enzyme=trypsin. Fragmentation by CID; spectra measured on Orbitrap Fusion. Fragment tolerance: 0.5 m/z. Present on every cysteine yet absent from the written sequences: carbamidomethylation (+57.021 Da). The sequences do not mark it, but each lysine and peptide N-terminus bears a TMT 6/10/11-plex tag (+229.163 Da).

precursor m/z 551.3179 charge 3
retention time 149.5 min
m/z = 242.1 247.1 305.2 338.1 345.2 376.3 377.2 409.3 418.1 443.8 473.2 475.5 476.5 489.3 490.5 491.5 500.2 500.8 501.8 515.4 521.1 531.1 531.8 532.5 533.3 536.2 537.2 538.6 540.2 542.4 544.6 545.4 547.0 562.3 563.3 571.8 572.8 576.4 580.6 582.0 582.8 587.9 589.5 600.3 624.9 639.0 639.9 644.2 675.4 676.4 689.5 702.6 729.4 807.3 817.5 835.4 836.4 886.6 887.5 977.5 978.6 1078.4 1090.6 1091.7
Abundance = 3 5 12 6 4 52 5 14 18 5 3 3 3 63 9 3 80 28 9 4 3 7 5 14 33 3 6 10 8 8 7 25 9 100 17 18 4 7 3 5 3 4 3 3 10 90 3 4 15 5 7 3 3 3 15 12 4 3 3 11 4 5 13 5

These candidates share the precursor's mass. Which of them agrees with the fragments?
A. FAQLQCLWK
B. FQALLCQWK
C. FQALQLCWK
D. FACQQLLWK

Answer: A
Ion matches (b and y): 12 for A, 7 for B, 10 for C and 7 for D.

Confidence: confident, 99%
Ions assigned: 562.3 is y2 | 639.0 is b8++ | 489.3 is b6++ | 376.3 is y1 | 418.1 is y4++ | 563.3 is y2 13C | 675.4 is y3 | 817.5 is b5 | 409.3 is b5++ | 1090.6 is b7 | 835.4 is y4 | 977.5 is b6 | 538.6 is y6++ | 576.4 is b3 | 689.5 is b4 | 676.4 is y3 13C | 1091.7 is b7 13C | 978.6 is b6 13C | 345.2 is b4++ | 836.4 is y4 13C